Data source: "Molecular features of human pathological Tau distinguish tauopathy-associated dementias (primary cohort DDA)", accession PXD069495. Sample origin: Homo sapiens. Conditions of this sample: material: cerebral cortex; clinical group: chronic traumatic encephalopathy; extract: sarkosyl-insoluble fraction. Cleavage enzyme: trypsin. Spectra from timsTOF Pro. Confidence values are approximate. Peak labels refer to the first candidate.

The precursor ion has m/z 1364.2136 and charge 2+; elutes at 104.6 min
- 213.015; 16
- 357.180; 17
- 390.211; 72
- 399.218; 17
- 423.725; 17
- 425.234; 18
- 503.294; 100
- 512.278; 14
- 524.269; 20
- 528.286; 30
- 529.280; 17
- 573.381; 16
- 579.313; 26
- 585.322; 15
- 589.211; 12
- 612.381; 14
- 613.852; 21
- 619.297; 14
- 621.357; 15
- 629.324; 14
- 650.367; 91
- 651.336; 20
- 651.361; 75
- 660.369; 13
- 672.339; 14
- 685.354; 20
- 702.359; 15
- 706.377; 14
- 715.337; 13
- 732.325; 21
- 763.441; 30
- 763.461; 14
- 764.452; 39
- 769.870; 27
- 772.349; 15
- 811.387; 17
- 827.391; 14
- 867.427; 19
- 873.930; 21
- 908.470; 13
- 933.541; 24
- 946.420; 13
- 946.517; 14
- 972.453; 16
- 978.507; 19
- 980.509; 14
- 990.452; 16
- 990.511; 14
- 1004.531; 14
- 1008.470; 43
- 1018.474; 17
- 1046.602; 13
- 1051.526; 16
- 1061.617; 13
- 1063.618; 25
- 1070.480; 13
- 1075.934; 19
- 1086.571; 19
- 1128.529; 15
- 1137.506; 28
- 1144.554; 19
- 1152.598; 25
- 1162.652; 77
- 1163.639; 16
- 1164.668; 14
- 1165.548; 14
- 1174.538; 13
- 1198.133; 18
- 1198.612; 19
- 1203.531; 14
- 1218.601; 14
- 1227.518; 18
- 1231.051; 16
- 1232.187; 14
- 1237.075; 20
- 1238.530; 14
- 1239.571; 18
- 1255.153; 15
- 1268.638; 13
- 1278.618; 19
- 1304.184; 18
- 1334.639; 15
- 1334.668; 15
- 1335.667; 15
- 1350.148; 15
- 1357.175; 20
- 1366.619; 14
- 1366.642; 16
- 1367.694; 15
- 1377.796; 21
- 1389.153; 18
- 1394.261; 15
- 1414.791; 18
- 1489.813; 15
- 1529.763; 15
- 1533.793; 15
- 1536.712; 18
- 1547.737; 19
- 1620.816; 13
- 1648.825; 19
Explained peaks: 390.21 -> y3 +NTR, 503.29 -> y4 +I, 650.37 -> y5 +F, 763.44 -> y6 +I, 933.54 -> y8 +AV, 1061.62 -> y9 +Q, 1162.65 -> y10 +T, 732.33 -> b6, 1008.47 -> b8 +LY, 1137.51 -> b9 +E, 425.23 -> b4-H2O, 827.39 -> b7-H2O, 990.45 -> b8-H2O, 1547.74 -> b13-H2O, 1648.83 -> b14-H2O
Proposed peptide: LDTLC[Propionamide]DLYETLTITQAVIFINTR
Estimated confidence: tentative
Competing matches: LDTLC[Propionamide]DLYETLTITQAVIFLNTR - tentative